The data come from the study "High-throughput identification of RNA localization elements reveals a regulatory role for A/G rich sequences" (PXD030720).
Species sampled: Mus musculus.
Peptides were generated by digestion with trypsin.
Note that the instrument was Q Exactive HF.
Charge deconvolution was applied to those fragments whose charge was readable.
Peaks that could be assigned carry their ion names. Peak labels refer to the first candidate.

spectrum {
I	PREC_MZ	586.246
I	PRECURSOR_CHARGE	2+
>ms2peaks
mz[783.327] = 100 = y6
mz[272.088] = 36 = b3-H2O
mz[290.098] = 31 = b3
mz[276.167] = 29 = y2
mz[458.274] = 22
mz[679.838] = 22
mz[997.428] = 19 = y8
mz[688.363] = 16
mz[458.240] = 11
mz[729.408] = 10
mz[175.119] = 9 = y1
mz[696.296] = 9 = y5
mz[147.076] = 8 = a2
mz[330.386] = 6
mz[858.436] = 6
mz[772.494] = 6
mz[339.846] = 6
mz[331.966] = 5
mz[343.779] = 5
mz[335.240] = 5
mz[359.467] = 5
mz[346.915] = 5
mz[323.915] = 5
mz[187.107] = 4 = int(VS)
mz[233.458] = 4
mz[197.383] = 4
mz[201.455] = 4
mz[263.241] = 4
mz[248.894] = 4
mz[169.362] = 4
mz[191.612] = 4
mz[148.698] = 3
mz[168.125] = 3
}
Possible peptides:
#1 SSDVSW(diox)SDTR, probability 85%
Share of listed intensity explained: 59%; Cleavages seen: 6 of 9; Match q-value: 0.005; Source protein: Transcription elongation regulator 1 (Tcerg1, Q8CGF7); Protein positions: 915-924; Taxon: Mus musculus